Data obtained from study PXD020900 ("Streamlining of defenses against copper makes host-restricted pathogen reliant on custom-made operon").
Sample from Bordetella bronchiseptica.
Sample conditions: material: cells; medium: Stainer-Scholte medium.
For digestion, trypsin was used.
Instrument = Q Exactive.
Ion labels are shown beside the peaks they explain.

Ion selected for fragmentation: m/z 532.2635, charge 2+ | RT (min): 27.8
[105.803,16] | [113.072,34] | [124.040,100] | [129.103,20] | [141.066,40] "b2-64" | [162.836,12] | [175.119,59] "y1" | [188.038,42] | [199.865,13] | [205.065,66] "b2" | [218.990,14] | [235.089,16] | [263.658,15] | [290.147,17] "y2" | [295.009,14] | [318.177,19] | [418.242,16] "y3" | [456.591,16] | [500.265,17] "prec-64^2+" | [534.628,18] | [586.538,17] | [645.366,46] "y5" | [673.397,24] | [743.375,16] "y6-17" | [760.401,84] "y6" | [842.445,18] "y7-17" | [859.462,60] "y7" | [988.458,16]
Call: GM(ox)VDNLKDR
Match confidence: 99%
Monoisotopic mass: 1062.5128 Da
Matched intensity: 52%
Cleavages seen: 6 of 8
Protein: Alanine--tRNA ligase (alaS, Q7WHL6)
Position in protein: 786-794
Neutral mass: 1062.512 Da